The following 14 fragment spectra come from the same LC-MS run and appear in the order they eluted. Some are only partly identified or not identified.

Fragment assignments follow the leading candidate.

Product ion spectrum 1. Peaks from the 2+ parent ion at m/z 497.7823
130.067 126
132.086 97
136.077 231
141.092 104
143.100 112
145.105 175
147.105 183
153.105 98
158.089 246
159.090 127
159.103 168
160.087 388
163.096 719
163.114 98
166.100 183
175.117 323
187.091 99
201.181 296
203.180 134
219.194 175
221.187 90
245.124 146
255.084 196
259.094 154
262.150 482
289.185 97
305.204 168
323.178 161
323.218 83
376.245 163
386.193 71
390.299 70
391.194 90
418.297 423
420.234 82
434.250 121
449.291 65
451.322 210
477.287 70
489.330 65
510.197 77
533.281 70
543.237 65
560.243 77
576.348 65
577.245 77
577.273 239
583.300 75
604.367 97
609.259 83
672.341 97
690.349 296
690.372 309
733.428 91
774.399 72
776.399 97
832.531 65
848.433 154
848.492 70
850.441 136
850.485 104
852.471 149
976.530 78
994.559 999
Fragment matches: -
Top hit: not identified

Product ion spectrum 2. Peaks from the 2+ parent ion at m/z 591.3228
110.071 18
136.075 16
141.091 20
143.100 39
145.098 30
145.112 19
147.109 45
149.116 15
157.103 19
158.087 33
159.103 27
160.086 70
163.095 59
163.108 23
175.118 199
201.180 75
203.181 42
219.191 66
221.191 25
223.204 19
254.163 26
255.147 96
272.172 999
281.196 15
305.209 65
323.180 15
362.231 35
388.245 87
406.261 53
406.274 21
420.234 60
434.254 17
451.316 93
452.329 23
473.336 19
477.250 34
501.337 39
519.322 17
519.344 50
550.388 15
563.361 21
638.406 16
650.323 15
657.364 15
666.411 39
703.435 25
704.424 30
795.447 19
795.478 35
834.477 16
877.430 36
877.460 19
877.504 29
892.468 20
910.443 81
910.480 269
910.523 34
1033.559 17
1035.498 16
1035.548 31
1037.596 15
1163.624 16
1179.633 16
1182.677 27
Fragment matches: 175.12 [y1] | 272.17 [y2] | 406.26 [b1] | 519.34 [b2] | 666.41 [b3] | 795.45 [b4] | 910.48 [b5] | 254.16 [y2-18] | 255.15 [y2-17] | 501.34 [b2-18] | 892.47 [b5-18]
Top hit: (itraq8)-TIFEDPR, 0.85
Modifications: an iTRAQ 8-plex tag on the N-terminus
Theoretical neutral mass: 1180.6395 Da
From protein: tRNA uridine(34) acetyltransferase (TEU_03005, A0A097QSG1)
Residues: 324-330

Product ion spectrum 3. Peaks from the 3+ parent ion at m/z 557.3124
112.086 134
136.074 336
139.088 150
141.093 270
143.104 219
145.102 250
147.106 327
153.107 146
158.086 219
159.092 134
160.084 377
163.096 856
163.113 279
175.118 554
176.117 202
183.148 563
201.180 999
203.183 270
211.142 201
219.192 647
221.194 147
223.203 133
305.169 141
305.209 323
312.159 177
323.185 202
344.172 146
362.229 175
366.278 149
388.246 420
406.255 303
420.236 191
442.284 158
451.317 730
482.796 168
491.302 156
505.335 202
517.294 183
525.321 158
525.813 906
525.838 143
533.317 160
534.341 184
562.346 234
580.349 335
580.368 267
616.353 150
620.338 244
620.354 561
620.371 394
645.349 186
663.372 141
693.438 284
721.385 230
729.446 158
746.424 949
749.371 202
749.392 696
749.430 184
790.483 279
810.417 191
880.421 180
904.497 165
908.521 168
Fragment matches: 451.32 [y1] | 580.37 [y2] | 693.44 [y3] | 790.48 [y4] | 406.26 [b1] | 505.34 [b2] | 620.35 [b3] | 749.39 [b4] | 880.42 [b5] | 562.35 [y2-18] | 904.50 [y5-17] | 305.21 [tag ion]
Top hit: (itraq8)-TVDEMPLEK(itraq8), 0.99
Modifications: an iTRAQ 8-plex tag on the N-terminus and an iTRAQ 8-plex tag on K9
Theoretical neutral mass: 1668.9218 Da
From protein: Cyclase (TEU_00055, A0A097QQU3)
Residues: 62-70

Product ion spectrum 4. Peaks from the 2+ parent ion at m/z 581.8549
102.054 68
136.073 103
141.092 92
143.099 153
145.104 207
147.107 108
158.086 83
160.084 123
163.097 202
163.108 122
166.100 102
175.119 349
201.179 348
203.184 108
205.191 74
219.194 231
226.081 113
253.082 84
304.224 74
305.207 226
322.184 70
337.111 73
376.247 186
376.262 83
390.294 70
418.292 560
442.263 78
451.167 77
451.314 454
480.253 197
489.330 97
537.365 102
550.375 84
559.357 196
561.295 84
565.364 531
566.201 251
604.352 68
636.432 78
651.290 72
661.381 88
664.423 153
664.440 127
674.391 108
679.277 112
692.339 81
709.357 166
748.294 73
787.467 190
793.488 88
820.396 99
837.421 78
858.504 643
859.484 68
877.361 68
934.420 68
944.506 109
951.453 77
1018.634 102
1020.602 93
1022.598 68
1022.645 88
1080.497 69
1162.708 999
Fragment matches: 175.12 [y1] | 559.36 [y5] | 674.39 [y6] | 787.47 [y7] | 376.25 [b1] | 489.33 [b2] | 604.35 [b3] | 661.38 [b4] | 1162.71 [p]
Top hit: (itraq8)-ALDGLTLR, 0.70

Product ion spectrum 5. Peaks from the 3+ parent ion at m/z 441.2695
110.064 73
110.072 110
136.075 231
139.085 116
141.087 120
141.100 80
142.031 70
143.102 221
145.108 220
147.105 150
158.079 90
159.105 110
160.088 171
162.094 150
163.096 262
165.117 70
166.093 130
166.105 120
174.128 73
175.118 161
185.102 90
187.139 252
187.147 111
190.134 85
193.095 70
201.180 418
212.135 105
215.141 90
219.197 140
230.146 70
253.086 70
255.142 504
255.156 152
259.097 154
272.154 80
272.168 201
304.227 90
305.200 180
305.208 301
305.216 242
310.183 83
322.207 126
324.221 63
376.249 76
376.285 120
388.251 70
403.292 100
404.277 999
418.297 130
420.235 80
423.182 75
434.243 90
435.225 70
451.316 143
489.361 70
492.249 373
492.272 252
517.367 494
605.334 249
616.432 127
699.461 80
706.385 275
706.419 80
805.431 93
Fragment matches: 175.12 [y1] | 272.17 [y2] | 435.23 [y3] | 492.25 [y4] | 605.33 [y5] | 706.39 [y6] | 404.28 [b1] | 517.37 [b2] | 616.43 [b3] | 255.14 [y2-17] | 699.46 [b4-18] | 376.29 [a1] | 489.36 [a2] | 136.08 [Y immonium] | 305.21 [tag ion]
Top hit: (itraq8)-VIVTIGYPR, 0.85
Modifications: an iTRAQ 8-plex tag on the N-terminus
Theoretical neutral mass: 1320.8072 Da
From protein: Bifunctional NAD(P)H-hydrate repair enzyme (nnrE, A0A097QS29)
Residues: 191-199

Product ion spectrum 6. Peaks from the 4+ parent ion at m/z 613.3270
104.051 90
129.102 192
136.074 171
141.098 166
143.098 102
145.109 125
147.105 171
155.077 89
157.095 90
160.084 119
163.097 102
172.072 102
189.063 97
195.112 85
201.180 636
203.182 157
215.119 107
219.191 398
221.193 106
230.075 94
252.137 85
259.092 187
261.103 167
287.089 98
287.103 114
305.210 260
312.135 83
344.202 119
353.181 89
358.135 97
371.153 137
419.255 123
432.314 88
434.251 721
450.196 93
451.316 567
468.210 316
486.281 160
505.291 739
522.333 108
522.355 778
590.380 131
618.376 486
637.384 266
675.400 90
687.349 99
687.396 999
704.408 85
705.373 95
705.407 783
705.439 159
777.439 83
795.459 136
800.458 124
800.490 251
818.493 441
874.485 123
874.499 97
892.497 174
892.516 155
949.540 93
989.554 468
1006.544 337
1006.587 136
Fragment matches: 451.32 [y1] | 522.36 [y2] | 434.25 [b1] | 505.29 [b2] | 618.38 [b3] | 705.41 [b4] | 818.49 [b5] | 949.54 [b6] | 1006.54 [b7] | 777.44 [y5-17] | 874.50 [y6-17] | 486.28 [y7-17(2+)] | 687.40 [b4-18] | 800.49 [b5-18] | 590.38 [a3] | 129.10 [int(GV-28)] | 157.10 [int(GV)] | 172.07 [int(GGG)] | 195.11 [int(PP)] | 230.08 [int(GGD)] | 353.18 [int(PPGT)] | 104.05 [M immonium] | 305.21 [tag ion]
Top hit: (itraq8)-EALSIMGVAGGGDPPGTNAK(itraq8), 0.90
Modifications: an iTRAQ 8-plex tag on the N-terminus and an iTRAQ 8-plex tag on K20
Theoretical neutral mass: 2449.3096 Da
From protein: 3-hydroxy-3-methylglutaryl coenzyme A reductase (TEU_07265, A0A097QUI7)
Residues: 352-371

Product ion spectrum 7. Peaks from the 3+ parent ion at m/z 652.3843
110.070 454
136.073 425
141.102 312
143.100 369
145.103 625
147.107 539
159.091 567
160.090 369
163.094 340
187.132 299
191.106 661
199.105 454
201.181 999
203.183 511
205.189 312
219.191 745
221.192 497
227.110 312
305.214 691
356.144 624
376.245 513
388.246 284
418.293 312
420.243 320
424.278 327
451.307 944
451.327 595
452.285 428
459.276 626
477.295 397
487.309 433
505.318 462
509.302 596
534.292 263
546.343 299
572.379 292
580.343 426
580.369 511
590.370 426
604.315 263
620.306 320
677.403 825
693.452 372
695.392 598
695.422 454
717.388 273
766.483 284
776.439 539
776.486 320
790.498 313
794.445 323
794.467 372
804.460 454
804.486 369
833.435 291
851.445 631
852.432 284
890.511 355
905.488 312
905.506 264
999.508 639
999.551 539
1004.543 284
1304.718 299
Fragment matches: 451.33 [y1] | 580.37 [y2] | 693.45 [y3] | 452.29 [b1] | 509.30 [b2] | 695.39 [b4] | 794.47 [b5] | 459.28 [y5-18(2+)] | 590.37 [b3-18] | 677.40 [b4-18] | 424.28 [a1] | 766.48 [a5] | 305.21 [tag ion]
Top hit: (itraq8)-FGVSVPEELLEK(itraq8), 0.60

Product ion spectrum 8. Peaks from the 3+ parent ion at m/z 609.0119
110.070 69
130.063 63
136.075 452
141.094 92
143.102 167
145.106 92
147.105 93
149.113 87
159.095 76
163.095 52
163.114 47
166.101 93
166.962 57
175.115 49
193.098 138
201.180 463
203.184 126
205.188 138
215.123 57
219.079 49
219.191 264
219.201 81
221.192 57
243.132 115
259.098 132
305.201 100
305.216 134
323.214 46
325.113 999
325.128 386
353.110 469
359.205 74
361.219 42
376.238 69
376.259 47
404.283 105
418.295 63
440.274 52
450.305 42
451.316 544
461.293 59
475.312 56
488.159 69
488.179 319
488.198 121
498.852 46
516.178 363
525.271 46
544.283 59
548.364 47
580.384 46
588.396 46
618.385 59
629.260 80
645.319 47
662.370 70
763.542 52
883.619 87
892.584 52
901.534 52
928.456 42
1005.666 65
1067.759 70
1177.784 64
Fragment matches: -
Top hit: no reliable match

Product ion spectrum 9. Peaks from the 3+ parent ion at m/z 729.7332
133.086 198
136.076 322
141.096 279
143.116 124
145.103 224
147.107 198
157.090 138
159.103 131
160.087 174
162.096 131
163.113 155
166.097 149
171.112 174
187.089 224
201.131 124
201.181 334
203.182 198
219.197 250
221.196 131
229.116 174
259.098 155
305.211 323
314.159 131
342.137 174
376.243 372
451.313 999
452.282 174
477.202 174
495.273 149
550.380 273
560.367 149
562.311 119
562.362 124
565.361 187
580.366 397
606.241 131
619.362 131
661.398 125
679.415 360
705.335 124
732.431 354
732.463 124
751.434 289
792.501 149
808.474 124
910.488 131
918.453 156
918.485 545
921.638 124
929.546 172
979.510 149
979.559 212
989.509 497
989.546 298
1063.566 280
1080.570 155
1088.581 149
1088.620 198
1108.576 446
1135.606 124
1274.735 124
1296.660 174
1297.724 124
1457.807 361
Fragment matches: 451.31 [y1] | 550.38 [y2] | 808.47 [y4] | 452.28 [b1] | 565.36 [b2] | 751.43 [b4] | 979.56 [b6] | 1108.58 [b7] | 305.21 [tag ion]
Top hit: (itraq8)-FLGEIDEVTAEEVK(itraq8), 0.80

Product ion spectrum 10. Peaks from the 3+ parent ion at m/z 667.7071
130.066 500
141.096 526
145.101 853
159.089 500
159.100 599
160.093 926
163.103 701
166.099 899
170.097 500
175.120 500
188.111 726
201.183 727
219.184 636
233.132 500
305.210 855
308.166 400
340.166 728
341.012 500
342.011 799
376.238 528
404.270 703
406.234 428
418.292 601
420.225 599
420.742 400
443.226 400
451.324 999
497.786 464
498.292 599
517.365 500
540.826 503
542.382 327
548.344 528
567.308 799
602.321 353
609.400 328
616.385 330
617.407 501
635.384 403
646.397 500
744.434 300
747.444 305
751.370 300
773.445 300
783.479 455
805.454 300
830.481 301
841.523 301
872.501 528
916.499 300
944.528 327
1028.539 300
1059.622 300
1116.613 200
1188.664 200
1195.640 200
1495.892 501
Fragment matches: -
Top hit: unidentified

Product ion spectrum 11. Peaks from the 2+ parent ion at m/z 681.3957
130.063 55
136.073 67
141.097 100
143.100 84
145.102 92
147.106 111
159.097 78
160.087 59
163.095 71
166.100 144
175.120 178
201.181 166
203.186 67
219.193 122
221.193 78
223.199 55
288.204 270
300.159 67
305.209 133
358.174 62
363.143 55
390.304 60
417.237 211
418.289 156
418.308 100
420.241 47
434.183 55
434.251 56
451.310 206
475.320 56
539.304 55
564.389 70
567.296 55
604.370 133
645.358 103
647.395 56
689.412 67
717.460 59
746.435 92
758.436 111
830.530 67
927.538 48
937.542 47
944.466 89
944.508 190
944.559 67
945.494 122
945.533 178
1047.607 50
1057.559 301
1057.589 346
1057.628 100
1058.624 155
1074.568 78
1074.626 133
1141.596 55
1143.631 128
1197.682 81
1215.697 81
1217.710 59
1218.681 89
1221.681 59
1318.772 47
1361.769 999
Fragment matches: 175.12 [y1] | 288.20 [y2] | 645.36 [y5] | 758.44 [y6] | 944.51 [y8] | 475.32 [b2] | 830.53 [b5] | 390.30 [a1]
Top hit: (itraq8)-LGEILDEIR, 0.95
Modifications: an iTRAQ 8-plex tag on the N-terminus
Theoretical neutral mass: 1360.7869 Da
From protein: Coenzyme F420 hydrogenase (TEU_01935, A0A097QRT6)
Residues: 293-301

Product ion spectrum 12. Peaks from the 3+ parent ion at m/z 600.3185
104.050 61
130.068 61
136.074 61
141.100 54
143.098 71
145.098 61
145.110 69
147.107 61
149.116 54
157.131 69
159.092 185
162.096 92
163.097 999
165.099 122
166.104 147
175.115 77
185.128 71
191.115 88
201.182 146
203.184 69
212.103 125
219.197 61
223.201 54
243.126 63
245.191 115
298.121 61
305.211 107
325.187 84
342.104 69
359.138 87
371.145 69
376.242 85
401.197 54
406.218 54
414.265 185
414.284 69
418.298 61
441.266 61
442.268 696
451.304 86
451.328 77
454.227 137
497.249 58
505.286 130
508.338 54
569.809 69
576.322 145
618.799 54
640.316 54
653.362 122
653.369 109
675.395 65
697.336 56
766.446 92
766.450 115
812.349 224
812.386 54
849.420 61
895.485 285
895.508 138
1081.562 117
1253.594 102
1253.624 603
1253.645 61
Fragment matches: -
Top hit: none found

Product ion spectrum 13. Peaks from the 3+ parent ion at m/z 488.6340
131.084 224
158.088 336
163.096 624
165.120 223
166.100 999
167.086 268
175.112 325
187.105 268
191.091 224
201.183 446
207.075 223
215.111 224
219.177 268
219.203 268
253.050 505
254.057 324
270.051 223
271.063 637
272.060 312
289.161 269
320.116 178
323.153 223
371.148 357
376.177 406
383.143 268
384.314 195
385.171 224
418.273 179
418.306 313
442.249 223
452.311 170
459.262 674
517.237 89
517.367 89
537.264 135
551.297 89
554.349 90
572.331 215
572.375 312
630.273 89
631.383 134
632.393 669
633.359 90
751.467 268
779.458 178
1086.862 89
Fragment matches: 289.16 [y3] | 459.26 [y5] | 517.37 [b2] | 632.39 [b3] | 779.46 [b4] | 215.11 [y2-17] | 751.47 [a4]
Top hit: (itraq8)-IVDFILGLGGR, 0.60

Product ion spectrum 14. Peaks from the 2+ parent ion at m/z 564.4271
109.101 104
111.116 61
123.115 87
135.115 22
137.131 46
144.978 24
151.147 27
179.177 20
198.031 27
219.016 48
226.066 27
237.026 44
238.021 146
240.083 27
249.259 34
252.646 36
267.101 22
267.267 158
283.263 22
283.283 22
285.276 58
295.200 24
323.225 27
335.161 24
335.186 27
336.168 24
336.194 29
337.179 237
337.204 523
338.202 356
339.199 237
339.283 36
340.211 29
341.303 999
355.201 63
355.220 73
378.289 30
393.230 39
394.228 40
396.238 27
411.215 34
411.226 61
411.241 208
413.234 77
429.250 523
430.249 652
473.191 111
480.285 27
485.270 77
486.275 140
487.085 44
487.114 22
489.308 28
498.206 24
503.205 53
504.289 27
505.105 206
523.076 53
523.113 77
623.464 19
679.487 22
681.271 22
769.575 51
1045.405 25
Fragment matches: -
Top hit: unidentified

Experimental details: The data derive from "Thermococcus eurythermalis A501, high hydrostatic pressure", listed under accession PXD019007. In terms of species, the sample is from Thermococcus eurythermalis. Cells lysed in urea/thiourea/CHAPS, reduced, alkylated, acetone precipitated, trypsin digested, 8-plex iTRAQ labelled, pooled, SCX fractionated into 20 fractions; nano-LC C18 35 min gradient, TripleTOF 5600 IDA. Sample details: strain: A501; material: cells; medium: Thermococcales rich medium; genome: CP008887-CP008888. The protein sample was treated with trypsin for digestion. Measurements were performed with TripleTOF 5600 as the instrument.